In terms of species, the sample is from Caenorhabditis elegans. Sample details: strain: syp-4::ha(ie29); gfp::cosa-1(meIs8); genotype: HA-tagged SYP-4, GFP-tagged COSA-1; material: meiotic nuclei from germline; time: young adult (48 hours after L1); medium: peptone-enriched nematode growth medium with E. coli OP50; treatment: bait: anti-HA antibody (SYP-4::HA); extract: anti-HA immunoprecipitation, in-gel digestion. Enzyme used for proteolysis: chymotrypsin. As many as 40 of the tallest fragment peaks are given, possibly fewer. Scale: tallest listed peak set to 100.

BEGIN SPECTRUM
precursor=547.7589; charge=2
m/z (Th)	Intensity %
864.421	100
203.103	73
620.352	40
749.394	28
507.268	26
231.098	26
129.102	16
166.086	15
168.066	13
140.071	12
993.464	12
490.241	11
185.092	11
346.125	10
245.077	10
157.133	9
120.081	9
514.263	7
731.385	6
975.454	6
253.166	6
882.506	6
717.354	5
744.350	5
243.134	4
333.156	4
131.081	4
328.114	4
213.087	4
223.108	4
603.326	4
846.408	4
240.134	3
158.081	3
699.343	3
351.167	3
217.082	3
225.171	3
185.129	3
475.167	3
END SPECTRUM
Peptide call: TEDEIRQGF (very high)
Mods: none; Elemental formula: C46H71N13O18; Calculated monoisotopic mass: 1093.5040 Da; Precursor error: -0.7 ppm; Bonds covered: 8 of 8; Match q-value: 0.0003; Protein: Cytotoxic granule-associated RNA binding protein tiar-1 (tiar-1, Q95QV8); Protein positions: 252-260; Protein's organism: Caenorhabditis elegans; Stretches of unproven order: none
What each peak is: immonium F at 120.081, y1 at 166.086, a2 at 203.103, b2-H2O at 213.087, int(ED-CO) at 217.082, y2 at 223.108, b2 at 231.098, int(EI) at 243.134, int(ED) at 245.077, b3-H2O at 328.114, y3-H2O at 333.156, b3 at 346.125, y3 at 351.167, b4 at 475.167, y4-NH3 at 490.241, y4 at 507.268, int(DEIR) at 514.263, y5-NH3 at 603.326, y5 at 620.352, y6-H2O at 731.385, b6 at 744.350, y6 at 749.394, y7-H2O at 846.408, y7 at 864.421, y8-H2O at 975.454, y8 at 993.464